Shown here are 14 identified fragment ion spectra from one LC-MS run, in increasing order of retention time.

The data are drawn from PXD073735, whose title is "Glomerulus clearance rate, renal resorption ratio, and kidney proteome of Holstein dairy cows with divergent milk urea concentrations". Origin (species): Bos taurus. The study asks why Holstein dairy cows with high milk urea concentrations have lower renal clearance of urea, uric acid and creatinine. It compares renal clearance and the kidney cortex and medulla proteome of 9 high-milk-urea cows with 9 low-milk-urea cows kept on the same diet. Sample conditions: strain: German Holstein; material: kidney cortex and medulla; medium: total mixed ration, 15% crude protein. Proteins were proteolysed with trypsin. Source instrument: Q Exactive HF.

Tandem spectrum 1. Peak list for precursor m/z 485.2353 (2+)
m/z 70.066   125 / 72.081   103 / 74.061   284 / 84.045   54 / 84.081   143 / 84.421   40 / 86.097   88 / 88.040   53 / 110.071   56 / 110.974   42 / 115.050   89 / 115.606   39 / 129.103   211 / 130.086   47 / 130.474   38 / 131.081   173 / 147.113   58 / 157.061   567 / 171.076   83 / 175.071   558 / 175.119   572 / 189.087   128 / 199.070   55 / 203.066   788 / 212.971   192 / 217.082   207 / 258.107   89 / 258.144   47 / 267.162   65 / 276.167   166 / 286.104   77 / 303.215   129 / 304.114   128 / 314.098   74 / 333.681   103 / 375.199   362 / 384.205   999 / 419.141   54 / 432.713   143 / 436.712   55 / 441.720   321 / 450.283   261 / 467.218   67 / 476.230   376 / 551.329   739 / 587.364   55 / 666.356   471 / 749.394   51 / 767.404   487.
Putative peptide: SDTDTFKR (confidence 0.99)
Share of listed intensity explained: 76%
Bonds covered: 7 of 7
Fragment ions: [(74.061, "imm(T)"), (84.081, "imm(K-NH3)"), (88.040, "imm(D)"), (175.071, "a2"), (175.119, "y1"), (189.087, "internal-DT-CO"), (199.070, "internal-DT-H2O"), (203.066, "b2"), (217.082, "internal-DT"), (267.162, "y4-H2O++"), (276.167, "y4++"), (286.104, "b3-H2O"), (303.215, "y2"), (304.114, "b3"), (333.681, "y5++"), (375.199, "y6-H2O++"), (384.205, "y6++"), (419.141, "b4"), (432.713, "y7-H2O++"), (441.720, "y7++"), (450.283, "y3"), (476.230, "precursor-H2O++"), (551.329, "y4"), (666.356, "y5"), (749.394, "y6-H2O"), (767.404, "y6")]

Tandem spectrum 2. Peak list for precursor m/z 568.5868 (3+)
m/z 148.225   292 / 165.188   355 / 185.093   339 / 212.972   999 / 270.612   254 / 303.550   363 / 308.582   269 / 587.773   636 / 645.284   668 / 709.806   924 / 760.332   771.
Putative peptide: [Acetyl]-AATEDERPTGSGEGER (confidence 0.90)
Share of listed intensity explained: 57%
Bonds covered: 4 of 15
Fragment ions: [(185.093, "b2"), (587.773, "y11++"), (645.284, "y12++"), (709.806, "y13++"), (760.332, "y14++")]

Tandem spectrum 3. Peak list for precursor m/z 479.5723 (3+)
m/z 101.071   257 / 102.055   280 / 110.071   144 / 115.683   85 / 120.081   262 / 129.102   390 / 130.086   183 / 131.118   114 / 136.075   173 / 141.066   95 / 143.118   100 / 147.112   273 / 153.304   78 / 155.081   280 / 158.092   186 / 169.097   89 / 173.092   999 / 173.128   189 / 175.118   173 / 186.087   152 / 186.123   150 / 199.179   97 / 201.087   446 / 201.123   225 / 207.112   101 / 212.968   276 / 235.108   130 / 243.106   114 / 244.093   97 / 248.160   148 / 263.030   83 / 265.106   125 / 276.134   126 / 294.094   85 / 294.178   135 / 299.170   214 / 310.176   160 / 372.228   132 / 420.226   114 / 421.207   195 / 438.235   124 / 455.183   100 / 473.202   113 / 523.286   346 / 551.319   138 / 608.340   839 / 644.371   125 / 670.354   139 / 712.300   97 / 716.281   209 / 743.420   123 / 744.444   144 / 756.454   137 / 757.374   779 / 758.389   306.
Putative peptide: NAGTEQDLGIQYK (confidence 0.99)
Share of listed intensity explained: 36%
Bonds covered: 9 of 12
Fragment ions: [(101.071, "imm(Q)"), (102.055, "imm(E)"), (129.102, "y1-H2O"), (130.086, "y1-NH3"), (136.075, "imm(Y)"), (147.112, "y1"), (158.092, "a2"), (186.087, "b2"), (243.106, "b3"), (299.170, "internal-GIQ"), (310.176, "y2"), (420.226, "y3-H2O"), (421.207, "y3-NH3"), (438.235, "y3"), (473.202, "b5"), (551.319, "y4"), (608.340, "y5"), (716.281, "b7")]

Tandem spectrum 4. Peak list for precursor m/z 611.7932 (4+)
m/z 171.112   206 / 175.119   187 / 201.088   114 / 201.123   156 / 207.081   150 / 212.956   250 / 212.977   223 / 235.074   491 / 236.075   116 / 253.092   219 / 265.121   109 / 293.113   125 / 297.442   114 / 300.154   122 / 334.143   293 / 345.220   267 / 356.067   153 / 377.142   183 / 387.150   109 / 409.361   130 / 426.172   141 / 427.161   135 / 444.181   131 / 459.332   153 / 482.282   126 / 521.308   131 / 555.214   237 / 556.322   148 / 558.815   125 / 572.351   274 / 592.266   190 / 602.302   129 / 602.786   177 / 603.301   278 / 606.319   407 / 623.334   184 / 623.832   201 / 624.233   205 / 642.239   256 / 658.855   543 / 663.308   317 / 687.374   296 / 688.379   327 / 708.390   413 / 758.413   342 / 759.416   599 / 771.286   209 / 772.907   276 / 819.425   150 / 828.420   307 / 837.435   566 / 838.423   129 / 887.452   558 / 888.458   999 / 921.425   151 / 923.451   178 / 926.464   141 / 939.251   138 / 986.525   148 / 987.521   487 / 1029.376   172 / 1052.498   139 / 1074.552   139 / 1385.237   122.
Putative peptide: DHSSQSEEEVAEGEKEVDALKK (confidence 0.99)
Share of listed intensity explained: 31%
Bonds covered: 11 of 21
Fragment ions: [(253.092, "b2"), (300.154, "internal-EVA"), (377.142, "b7-H2O++"), (387.150, "internal-AEGE"), (427.161, "b4"), (459.332, "y4"), (521.308, "y9-H2O++"), (555.214, "b5"), (558.815, "y10++"), (623.334, "y11++"), (623.832, "y11++ isotope"), (624.233, "b6-H2O"), (642.239, "b6"), (658.855, "y12++"), (708.390, "y13++"), (771.286, "b7"), (772.907, "y14++"), (828.420, "y15-H2O++"), (837.435, "y15++"), (1029.376, "b9")]
Likely co-fragmented peptide: M[Oxidation]SVEADINGLR, charge 2, m/z 610.80; its peaks: y1 175.119, b2 235.074, b3 334.143, y3 345.220, y5 572.351, y6 687.374, y7 758.413, y8 887.452, y9 986.525

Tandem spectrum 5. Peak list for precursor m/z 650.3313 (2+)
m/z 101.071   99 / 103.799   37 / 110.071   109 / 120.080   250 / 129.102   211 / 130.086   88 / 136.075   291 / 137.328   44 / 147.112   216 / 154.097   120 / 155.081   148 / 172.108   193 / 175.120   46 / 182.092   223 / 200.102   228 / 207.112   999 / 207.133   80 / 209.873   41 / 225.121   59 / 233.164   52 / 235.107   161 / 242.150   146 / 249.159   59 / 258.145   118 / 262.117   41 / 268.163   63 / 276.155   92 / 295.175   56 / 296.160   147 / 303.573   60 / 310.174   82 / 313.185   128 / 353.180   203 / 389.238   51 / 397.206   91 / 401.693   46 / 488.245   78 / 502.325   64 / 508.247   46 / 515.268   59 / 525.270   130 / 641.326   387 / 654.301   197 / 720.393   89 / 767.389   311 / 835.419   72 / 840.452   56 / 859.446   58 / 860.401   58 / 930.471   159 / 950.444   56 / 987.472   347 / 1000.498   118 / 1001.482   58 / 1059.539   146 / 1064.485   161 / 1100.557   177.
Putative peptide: QALGYLEQSYK (confidence 0.99)
Share of listed intensity explained: 48%
Bonds covered: 7 of 10
Fragment ions: [(101.071, "a1"), (129.102, "y1-H2O"), (130.086, "y1-NH3"), (136.075, "imm(Y)"), (147.112, "y1"), (172.108, "a2"), (182.092, "b2-H2O"), (200.102, "b2"), (242.150, "internal-ALG"), (295.175, "b3-H2O"), (296.160, "b3-NH3"), (310.174, "y2"), (313.185, "b3"), (353.180, "b4-NH3"), (397.206, "y3"), (641.326, "precursor-H2O++"), (654.301, "y5"), (767.389, "y6"), (987.472, "y8"), (1100.557, "y9")]
Likely co-fragmented peptide: SFNDDAM[Oxidation]LIEK, charge 2, m/z 649.80; its peaks: b2 235.107, y2 276.155, y3 389.238, y4 502.325, y6 720.393, y7 835.419, y8 950.444, y9 1064.485

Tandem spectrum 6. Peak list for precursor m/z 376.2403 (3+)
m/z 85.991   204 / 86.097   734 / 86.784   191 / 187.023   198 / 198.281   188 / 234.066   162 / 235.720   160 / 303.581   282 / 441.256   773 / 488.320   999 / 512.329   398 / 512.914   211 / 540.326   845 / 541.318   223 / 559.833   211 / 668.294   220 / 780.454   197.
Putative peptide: RGLNVVLISR (confidence 0.90)
Share of listed intensity explained: 61%
Bonds covered: 3 of 9
Fragment ions: [(86.097, "imm(L/I)"), (441.256, "b4"), (488.320, "y4"), (512.329, "a5"), (540.326, "b5")]

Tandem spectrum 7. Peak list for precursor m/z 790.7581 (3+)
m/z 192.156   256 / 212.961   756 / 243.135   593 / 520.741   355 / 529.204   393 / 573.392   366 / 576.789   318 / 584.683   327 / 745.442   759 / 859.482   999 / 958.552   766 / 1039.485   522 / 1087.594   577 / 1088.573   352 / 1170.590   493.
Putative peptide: [Gln->pyro-Glu]-QVGNM[Oxidation]TKPTTIIEVNGDTVIIK (confidence 0.90)
Share of listed intensity explained: 72%
Bonds covered: 6 of 21
Fragment ions: [(243.135, "internal-IE"), (520.741, "b10-NH3++"), (529.204, "b5"), (573.392, "y5"), (576.789, "b11-H2O++"), (745.442, "y7"), (859.482, "y8"), (958.552, "y9"), (1039.485, "b10-H2O"), (1087.594, "y10")]

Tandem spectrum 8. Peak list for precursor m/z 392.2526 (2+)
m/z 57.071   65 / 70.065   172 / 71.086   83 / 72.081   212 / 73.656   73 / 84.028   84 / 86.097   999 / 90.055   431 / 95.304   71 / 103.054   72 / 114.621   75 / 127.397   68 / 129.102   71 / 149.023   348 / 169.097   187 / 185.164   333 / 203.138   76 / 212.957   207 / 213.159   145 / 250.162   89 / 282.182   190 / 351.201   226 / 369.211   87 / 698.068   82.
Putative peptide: VLPALSLA (confidence 0.90)
Share of listed intensity explained: 64%
Bonds covered: 3 of 7
Fragment ions: [(70.065, "imm(P)"), (72.081, "imm(V)"), (86.097, "imm(L/I)"), (90.055, "y1"), (169.097, "internal-PA"), (185.164, "a2"), (203.138, "y2"), (213.159, "b2"), (282.182, "internal-LPA"), (369.211, "internal-PALS")]

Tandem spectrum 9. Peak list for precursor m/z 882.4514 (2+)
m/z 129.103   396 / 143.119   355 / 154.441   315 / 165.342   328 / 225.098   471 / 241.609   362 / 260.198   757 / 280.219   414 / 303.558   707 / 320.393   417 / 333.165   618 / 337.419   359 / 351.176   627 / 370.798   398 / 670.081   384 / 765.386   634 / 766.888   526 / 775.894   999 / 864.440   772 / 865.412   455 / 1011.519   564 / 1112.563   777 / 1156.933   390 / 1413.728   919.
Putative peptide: NVHSTLTFVTMSGELK (confidence 0.90)
Share of listed intensity explained: 62%
Bonds covered: 7 of 15
Fragment ions: [(129.103, "y1-H2O"), (225.098, "internal-HS"), (260.198, "y2"), (333.165, "b3-H2O"), (351.176, "b3"), (765.386, "y7"), (766.888, "y14-H2O++"), (775.894, "y14++"), (864.440, "y8"), (1011.519, "y9"), (1112.563, "y10"), (1413.728, "y13")]

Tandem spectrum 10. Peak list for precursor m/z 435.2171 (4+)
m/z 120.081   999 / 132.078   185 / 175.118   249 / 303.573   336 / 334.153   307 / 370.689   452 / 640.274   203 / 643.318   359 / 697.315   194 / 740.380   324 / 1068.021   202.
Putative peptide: FWYQM[Oxidation]ILPPHFDK (confidence 0.90)
Share of listed intensity explained: 64%
Bonds covered: 3 of 12
Fragment ions: [(120.081, "imm(F)"), (334.153, "b2"), (370.689, "y6++"), (643.318, "y5"), (740.380, "y6")]

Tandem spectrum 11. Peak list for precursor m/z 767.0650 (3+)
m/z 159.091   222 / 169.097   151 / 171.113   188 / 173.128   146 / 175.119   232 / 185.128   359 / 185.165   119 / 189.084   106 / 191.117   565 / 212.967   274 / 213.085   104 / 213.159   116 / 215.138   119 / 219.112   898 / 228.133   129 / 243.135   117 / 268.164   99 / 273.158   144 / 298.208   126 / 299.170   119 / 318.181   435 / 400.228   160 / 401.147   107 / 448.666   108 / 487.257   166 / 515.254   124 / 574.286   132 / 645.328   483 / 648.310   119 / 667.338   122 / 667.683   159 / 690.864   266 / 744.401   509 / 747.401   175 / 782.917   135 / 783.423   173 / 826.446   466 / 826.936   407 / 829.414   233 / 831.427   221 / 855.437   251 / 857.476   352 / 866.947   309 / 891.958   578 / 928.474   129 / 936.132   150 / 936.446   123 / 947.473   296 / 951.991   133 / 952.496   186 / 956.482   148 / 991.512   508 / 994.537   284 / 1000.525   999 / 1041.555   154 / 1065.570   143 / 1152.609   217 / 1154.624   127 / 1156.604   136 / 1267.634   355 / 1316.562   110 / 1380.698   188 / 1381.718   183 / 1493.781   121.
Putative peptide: FAVAQMSALLDSAHLVASSPQR (confidence 0.99)
Share of listed intensity explained: 58%
Bonds covered: 18 of 21
Fragment ions: [(171.113, "internal-AV"), (175.119, "y1"), (185.128, "internal-AL"), (185.165, "internal-LV-CO"), (191.117, "a2"), (213.159, "internal-LV"), (219.112, "b2"), (299.170, "internal-VAQ"), (318.181, "b3"), (400.228, "y3"), (487.257, "y4"), (574.286, "y5"), (645.328, "y6"), (648.310, "b6"), (690.864, "y13++"), (744.401, "y7"), (747.401, "y14++"), (782.917, "y15++"), (783.423, "y15++ isotope"), (826.446, "y16++"), (857.476, "y8"), (891.958, "y17++"), (947.473, "y18-NH3++"), (991.512, "y19++"), (994.537, "y9"), (1065.570, "y10"), (1152.609, "y11"), (1267.634, "y12"), (1380.698, "y13"), (1493.781, "y14")]

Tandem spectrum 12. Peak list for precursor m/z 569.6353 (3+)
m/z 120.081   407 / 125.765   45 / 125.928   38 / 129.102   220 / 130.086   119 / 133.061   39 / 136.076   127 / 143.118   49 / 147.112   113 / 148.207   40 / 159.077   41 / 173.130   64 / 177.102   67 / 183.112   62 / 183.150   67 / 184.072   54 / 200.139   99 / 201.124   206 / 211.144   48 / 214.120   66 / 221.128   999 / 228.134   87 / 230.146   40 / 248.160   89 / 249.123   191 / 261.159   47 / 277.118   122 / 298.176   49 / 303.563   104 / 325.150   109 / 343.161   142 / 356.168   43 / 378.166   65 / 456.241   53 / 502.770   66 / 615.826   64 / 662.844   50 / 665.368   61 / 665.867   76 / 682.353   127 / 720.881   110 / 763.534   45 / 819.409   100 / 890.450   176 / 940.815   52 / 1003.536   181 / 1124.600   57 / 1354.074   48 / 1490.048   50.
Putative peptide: TFEVNILAHFWTTK (confidence 0.99)
Share of listed intensity explained: 72%
Bonds covered: 9 of 13
Fragment ions: [(120.081, "imm(F)"), (129.102, "y1-H2O"), (130.086, "y1-NH3"), (147.112, "y1"), (200.139, "internal-NI-CO"), (214.120, "internal-VN"), (221.128, "a2"), (228.134, "internal-NI"), (230.146, "y2-H2O"), (248.160, "y2"), (249.123, "b2"), (277.118, "internal-FE"), (325.150, "internal-EVN-H2O"), (343.161, "internal-EVN"), (356.168, "internal-AHF"), (378.166, "b3"), (456.241, "internal-EVNI"), (615.826, "y10++"), (665.368, "y11++"), (665.867, "y11++ isotope"), (682.353, "y5"), (720.881, "y12-H2O++"), (819.409, "y6"), (890.450, "y7"), (1003.536, "y8")]

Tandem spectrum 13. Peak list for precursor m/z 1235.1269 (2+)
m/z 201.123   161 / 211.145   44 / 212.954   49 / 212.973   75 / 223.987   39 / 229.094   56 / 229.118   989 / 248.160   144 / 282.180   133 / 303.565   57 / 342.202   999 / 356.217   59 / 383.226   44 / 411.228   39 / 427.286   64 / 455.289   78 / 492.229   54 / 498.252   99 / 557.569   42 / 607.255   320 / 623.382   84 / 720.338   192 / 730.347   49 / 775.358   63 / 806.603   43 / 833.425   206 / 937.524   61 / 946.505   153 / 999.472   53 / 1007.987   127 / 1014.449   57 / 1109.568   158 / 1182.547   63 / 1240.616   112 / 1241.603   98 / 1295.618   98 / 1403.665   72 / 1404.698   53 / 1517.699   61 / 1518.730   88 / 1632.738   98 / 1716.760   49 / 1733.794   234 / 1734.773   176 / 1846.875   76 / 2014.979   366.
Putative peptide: VELLPALTDNYMYLLIDEDTK (confidence 0.99)
Share of listed intensity explained: 80%
Bonds covered: 16 of 20
Fragment ions: [(201.123, "a2"), (211.145, "internal-LP"), (229.118, "b2"), (248.160, "y2"), (282.180, "internal-LPA"), (342.202, "b3"), (356.217, "internal-ELL"), (383.226, "internal-PALT"), (455.289, "b4"), (492.229, "y4"), (498.252, "internal-PALTD"), (607.255, "y5"), (623.382, "b6"), (720.338, "y6"), (833.425, "y7"), (946.505, "y8"), (999.472, "y17-NH3++"), (1007.987, "y17++"), (1109.568, "y9"), (1240.616, "y10"), (1403.665, "y11"), (1517.699, "y12"), (1632.738, "y13"), (1716.760, "y14-NH3"), (1733.794, "y14"), (1846.875, "y15"), (2014.979, "y17")]

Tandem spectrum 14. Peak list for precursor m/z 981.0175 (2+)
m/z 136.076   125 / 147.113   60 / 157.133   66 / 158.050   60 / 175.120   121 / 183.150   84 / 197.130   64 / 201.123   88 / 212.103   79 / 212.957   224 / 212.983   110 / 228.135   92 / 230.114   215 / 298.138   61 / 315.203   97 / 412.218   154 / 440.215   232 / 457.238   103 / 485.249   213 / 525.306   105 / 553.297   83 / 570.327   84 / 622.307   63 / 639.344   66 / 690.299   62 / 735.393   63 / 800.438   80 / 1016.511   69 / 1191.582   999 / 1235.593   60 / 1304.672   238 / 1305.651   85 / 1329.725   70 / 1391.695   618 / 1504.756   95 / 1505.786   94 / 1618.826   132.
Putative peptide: TGALNISLPFSFIDFYR (confidence 0.90)
Share of listed intensity explained: 67%
Bonds covered: 8 of 16
Fragment ions: [(136.076, "imm(Y)"), (175.120, "y1"), (201.123, "internal-IS"), (212.103, "b3-H2O"), (228.135, "internal-LN"), (230.114, "b3"), (440.215, "b5-NH3"), (457.238, "b5"), (485.249, "y3"), (553.297, "b6-NH3"), (570.327, "b6"), (639.344, "b7-H2O"), (1191.582, "y9"), (1304.672, "y10"), (1391.695, "y11"), (1504.756, "y12"), (1618.826, "y13")]